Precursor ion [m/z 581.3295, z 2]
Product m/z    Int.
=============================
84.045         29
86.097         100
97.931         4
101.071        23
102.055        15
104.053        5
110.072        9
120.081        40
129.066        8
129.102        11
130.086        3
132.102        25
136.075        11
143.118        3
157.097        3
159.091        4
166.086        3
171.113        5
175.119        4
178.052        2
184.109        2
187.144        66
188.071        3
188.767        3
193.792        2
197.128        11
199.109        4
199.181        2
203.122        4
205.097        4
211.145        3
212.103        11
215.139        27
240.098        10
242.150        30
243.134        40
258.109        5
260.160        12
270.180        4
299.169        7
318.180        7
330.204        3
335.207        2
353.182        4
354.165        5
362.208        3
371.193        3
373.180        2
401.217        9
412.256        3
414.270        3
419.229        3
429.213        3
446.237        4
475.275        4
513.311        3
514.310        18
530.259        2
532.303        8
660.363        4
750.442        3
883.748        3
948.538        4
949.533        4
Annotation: 132.102 [y1 +L]; 260.160 [y2 +Q]; 215.139 [b2 +TI]; 362.208 [b3 +F]; 419.229 [b4 +G]; 660.363 [b6 +LQ]; 242.150 [y2-H2O]; 243.134 [y2-NH3]; 371.193 [y3-H2O]; 197.128 [b2-H2O]; 401.217 [b4-H2O]; 514.310 [b5-H2O]; 187.144 [a2]; 143.118 [int(GL-CO)]; 171.113 [int(GL)]; 205.097 [int(FG)]; 240.098 [int(EQ-H2O)]; 258.109 [int(EQ)]; 299.169 [int(GLQ)]; 318.180 [int(IFG)]; 412.256 [int(GLQL)]; 446.237 [int(FGLQ)]; 84.045 [immonium E-H2O]; 86.097 [immonium L/I]; 101.071 [immonium Q]; 102.055 [immonium E]; 120.081 [immonium F]
Proposed peptide: TIFGLQLEQL
Certainty: confident
PTMs: none
Calculated monoisotopic mass: 1160.6441 Da
Error: +0.3 ppm
Share of listed intensity explained: 76%
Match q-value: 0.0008
Protein: Bifunctional purine biosynthesis protein ATIC (NEMVEDRAFT_v1g170139, A7SFU6)
Species: Nematostella vectensis
Stretches of unproven order: T1-I2, L5-Q6, L7-E8

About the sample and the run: The sample material stems from Nematostella vectensis. Cleaved with trypsin. The data come from Q Exactive. Where isotope peaks gave a fragment's charge, it was converted to its singly charged m/z.